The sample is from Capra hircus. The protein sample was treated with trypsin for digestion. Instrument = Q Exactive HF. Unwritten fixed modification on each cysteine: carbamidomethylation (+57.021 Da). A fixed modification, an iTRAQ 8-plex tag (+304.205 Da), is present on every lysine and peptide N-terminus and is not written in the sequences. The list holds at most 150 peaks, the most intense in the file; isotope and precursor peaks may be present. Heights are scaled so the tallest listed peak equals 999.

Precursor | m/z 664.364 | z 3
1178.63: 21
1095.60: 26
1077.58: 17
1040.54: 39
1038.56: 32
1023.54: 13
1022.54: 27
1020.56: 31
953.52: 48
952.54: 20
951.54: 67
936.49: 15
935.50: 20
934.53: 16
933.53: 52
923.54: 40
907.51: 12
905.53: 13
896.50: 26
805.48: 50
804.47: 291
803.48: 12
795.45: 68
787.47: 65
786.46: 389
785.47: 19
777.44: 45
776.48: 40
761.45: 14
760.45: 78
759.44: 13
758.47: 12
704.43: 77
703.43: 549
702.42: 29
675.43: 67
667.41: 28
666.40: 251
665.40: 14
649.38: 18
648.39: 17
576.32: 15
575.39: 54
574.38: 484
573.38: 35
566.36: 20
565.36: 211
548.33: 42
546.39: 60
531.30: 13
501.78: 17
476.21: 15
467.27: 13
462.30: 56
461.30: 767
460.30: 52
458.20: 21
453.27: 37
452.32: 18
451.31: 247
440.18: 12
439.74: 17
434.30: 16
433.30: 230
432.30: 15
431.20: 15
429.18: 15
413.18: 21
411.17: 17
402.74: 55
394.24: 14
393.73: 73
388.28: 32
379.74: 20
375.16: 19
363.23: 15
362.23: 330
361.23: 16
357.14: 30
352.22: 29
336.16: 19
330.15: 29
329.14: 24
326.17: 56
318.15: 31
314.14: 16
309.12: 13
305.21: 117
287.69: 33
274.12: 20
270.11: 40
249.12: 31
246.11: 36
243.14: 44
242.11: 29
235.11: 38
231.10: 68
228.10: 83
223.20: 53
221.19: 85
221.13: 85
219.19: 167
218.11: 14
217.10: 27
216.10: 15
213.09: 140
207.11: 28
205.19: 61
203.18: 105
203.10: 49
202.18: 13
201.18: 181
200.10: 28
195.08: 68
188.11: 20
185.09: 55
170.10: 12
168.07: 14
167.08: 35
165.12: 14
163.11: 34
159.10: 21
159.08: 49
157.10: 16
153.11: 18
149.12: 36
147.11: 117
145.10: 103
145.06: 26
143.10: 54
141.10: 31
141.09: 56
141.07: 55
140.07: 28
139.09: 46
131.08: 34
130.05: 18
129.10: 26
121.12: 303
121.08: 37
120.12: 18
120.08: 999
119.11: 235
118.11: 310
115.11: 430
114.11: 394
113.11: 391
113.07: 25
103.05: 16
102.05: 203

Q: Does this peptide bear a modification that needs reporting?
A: No modification to report.

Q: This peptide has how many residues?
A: 13 residues in total.

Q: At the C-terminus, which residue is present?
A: K = lysine.

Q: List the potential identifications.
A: GVLETFSGTETNK
Confidence in the match: 0.99
Not ruled out: none

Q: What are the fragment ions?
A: 451.31 -> y1 +K, 565.36 -> y2 +N, 666.40 -> y3 +T, 795.45 -> y4 +E, 896.50 -> y5 +T, 953.52 -> y6 +G, 1040.54 -> y7 +S, 362.23 -> b1 +G, 461.30 -> b2 +V, 574.38 -> b3 +L, 703.43 -> b4 +E, 804.47 -> b5 +T, 951.54 -> b6 +F, 1038.56 -> b7 +S, 1095.60 -> b8 +G, 548.33 -> y2-NH3, 648.39 -> y3-H2O, 649.38 -> y3-NH3, 777.44 -> y4-H2O, 439.74 -> y5-H2O++, 935.50 -> y6-H2O, 1022.54 -> y7-H2O, 786.46 -> b5-H2O, 933.53 -> b6-H2O, 1020.56 -> b7-H2O, 1077.58 -> b8-H2O, 1178.63 -> b9-H2O, 433.30 -> a2, 546.39 -> a3, 675.43 -> a4, 776.48 -> a5, 923.54 -> a6, 131.08 -> internal GT-CO, 141.07 -> internal GT-H2O, 145.06 -> internal SG, 159.08 -> internal GT, 203.10 -> internal ET-CO, 207.11 -> internal FS-CO, 213.09 -> internal ET-H2O, 216.10 -> internal TN, 221.13 -> internal TF-CO, 228.10 -> internal SGT-H2O, 231.10 -> internal ET, 235.11 -> internal FS, 246.11 -> internal SGT, 249.12 -> internal TF, 336.16 -> internal TFS, 102.05 -> immonium E, 305.21 -> whole tag, 113.11 -> tag reporter, 114.11 -> tag reporter, 115.11 -> tag reporter, 118.11 -> tag reporter, 119.11 -> tag reporter, 120.12 -> tag reporter, 121.12 -> tag reporter, 363.23 -> b1 M+1, 434.30 -> a2 M+1, 452.32 -> y1 M+1, 462.30 -> b2 M+1, 566.36 -> y2 M+1, 575.39 -> b3 M+1, 667.41 -> y3 M+1, 704.43 -> b4 M+1, 787.47 -> b5-H2O M+1, 805.48 -> b5 M+1, 934.53 -> b6-H2O M+1, 952.54 -> b6 M+1, 1023.54 -> y7-H2O M+1

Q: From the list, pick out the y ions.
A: y1, y2, y3, y4, y5, y6 and y7.

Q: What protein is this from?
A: GTP:AMP phosphotransferase AK3, mitochondrial (AK3, A0A452FYF6), residues 191 to 203 (other genes whose proteins hold it: 3).

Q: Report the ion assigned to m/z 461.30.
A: The signal at m/z 461.30 corresponds to b2, namely the first 2 residues (GV), charge 1+.

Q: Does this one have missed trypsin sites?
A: The peptide contains none.